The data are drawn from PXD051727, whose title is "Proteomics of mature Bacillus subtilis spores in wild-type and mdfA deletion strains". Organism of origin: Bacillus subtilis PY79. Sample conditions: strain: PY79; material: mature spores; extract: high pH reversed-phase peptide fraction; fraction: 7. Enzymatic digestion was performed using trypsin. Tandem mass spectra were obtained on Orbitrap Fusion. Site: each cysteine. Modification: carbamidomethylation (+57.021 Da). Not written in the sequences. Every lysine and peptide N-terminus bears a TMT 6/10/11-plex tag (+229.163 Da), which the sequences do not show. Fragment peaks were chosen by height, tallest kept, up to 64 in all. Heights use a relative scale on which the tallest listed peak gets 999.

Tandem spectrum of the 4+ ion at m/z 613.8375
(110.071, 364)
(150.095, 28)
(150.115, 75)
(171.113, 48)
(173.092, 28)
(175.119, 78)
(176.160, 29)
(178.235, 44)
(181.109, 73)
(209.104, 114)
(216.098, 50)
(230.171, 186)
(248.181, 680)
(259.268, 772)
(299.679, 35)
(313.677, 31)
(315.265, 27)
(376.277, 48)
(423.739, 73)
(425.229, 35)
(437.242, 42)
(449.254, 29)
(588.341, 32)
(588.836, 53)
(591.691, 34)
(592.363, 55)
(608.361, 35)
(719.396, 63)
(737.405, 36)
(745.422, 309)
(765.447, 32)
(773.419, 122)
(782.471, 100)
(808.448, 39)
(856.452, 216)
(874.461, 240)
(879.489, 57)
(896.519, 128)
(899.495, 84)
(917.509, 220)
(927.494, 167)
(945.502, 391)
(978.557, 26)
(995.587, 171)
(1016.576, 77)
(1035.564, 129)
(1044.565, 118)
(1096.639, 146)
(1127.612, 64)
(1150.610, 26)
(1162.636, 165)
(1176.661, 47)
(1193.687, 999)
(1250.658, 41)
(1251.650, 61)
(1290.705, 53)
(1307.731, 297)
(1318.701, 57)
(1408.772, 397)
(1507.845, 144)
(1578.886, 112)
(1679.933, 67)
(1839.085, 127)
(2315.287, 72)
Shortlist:
* HATSFTAVTNPTVNSYKR	99%
Chemical formula: C103[13C]8H176N28[15N]2O32
Calculated mass: 2451.3276 Da
Precursor error: -2.7 ppm
Matched intensity: 64%
Cleavages seen: 12 of 17
Protein: Glutamine synthetase (glnA, P12425)
Species: Bacillus subtilis
Measured neutral mass: 2451.321 Da
Labelled peaks:
Imm-H	110.071
internal AV	171.113
internal AT	173.092
y1+	175.119
internal TN	216.098
cleaved tag	230.171
b4++	313.677
y8-H2O++	588.341
y8-NH3++	588.836
internal SYK	608.361
y11-H2O++	745.422
y4-NH3+	765.447
b5+	773.419
y4+	782.471
b6-H2O+	856.452
b6+	874.461
y5-NH3+	879.489
y5+	896.519
a7+	917.509
b7-H2O+	927.494
b7+	945.502
y6-NH3+	978.557
y6+	995.587
a8+	1016.576
b8+	1044.565
y7+	1096.639
b9-H2O+	1127.612
y8-NH3+	1176.661
y8+	1193.687
y9-NH3+	1290.705
y9+	1307.731
y10+	1408.772
y11+	1507.845
y12+	1578.886
y13+	1679.933